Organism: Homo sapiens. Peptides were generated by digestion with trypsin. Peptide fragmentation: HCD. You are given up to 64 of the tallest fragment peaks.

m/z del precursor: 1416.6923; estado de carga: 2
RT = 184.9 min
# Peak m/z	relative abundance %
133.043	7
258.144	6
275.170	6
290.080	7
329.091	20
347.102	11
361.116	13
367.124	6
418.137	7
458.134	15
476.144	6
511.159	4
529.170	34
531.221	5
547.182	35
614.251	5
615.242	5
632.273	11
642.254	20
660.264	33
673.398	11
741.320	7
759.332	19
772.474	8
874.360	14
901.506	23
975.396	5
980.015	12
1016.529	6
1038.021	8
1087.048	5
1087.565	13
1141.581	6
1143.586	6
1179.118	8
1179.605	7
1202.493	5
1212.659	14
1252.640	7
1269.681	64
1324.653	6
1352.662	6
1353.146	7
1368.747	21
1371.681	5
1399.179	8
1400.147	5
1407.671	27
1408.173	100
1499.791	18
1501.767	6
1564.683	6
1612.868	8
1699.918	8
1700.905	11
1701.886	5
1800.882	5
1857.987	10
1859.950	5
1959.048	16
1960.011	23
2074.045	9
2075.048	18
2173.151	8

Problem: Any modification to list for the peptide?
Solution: Reportable modification: yes; carbamidomethylation on C3.

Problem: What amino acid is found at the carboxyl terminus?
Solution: It is lysine (K).

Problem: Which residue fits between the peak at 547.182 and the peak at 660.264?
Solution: Subtraction gives 113.082, which matches the residue mass of leucine or isoleucine (L/I) (113.084).

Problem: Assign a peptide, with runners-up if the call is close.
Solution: EGC[Carbamidomethyl]EAIVDTGTSLMVGPVDEVRELQK 99%

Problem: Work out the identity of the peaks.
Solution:
* 275.170 = y2
* 673.398 = y5
* 772.474 = y6
* 901.506 = y7
* 1016.529 = y8
* 1212.659 = y10
* 1269.681 = y11
* 1368.747 = y12
* 1499.791 = y13
* 1612.868 = y14
* 1699.918 = y15
* 1857.987 = y17
* 1959.048 = y18
* 980.015 = y18^2+
* 2074.045 = y19
* 1087.048 = y20^2+
* 1143.586 = y21^2+
* 1179.118 = y22^2+
* 347.102 = b3
* 476.144 = b4
* 547.182 = b5
* 660.264 = b6
* 759.332 = b7
* 874.360 = b8
* 975.396 = b9
* 258.144 = y2-NH3
* 1252.640 = y11-NH3
* 329.091 = b3-H2O
* 458.134 = b4-H2O
* 529.170 = b5-H2O
* 642.254 = b6-H2O
* 741.320 = b7-H2O
* 1202.493 = b12-H2O
* 632.273 = a6
* 1407.671 = precursor-H2O^2+
* 1408.173 = precursor-NH3^2+
* 290.080 = int. C[Carbamidomethyl]E
* 361.116 = int. C[Carbamidomethyl]EA
* 418.137 = int. GC[Carbamidomethyl]EA
* 133.043 = Imm-C(cam)
* 2075.048 = y19 isotope